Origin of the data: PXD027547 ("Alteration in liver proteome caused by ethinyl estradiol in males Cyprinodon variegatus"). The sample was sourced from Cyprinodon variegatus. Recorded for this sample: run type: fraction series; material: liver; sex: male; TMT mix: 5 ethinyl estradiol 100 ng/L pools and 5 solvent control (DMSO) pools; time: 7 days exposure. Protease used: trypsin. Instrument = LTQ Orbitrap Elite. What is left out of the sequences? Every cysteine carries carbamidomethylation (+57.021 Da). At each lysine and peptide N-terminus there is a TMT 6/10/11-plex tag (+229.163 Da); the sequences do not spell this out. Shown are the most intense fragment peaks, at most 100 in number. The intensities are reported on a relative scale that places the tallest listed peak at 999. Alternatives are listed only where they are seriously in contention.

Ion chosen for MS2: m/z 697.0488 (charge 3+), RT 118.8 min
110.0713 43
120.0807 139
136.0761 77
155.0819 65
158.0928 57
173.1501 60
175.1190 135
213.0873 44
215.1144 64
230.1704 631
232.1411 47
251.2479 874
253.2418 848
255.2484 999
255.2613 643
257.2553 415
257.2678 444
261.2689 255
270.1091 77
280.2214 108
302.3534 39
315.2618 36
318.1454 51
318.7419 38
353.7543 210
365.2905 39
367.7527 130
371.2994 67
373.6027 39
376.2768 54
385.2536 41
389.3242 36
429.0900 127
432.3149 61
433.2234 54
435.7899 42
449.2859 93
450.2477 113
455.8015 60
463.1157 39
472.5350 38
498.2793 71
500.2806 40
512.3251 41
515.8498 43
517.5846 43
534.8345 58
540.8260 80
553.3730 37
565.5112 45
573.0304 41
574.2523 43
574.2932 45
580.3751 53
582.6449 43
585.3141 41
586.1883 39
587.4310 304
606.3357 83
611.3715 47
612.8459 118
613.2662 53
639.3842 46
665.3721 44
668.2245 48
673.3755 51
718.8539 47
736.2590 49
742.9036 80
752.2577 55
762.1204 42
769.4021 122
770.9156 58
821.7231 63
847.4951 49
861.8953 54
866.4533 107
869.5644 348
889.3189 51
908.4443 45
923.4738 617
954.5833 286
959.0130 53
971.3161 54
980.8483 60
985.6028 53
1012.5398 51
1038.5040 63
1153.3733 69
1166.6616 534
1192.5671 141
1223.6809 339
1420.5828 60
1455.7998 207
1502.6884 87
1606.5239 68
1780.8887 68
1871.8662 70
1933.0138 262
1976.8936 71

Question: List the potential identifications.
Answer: KFYGPDGPYGVFAGR (99%)

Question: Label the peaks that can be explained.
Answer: 175.1190 y(1), 232.1411 y(2), 450.2477 y(4), 606.3357 y(6), 769.4021 y(7), 866.4533 y(8), 923.4738 y(9), 1038.5040 y(10), 1192.5671 y(12), 587.4310 b(1), 367.7527 b(2)^2, 449.2859 b(3)^2, 954.5833 b(4), 1166.6616 b(6), 1223.6809 b(7), 770.9156 b(10)^2, 158.0928 y(1)-NH3, 215.1144 y(2)-NH3, 433.2234 y(4)-NH3, 869.5644 a(3), 270.1091 internal GPD, 318.1454 internal YGP, 120.0807 imm(F), 136.0761 imm(Y), 230.1704 whole tag

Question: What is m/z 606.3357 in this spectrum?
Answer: The peak at m/z 606.3357 belongs to y(6), i.e. the last 6 residues (GVFAGR), charge 1+.

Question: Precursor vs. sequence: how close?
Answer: Expected m/z 697.0472; deviation +2.3 ppm.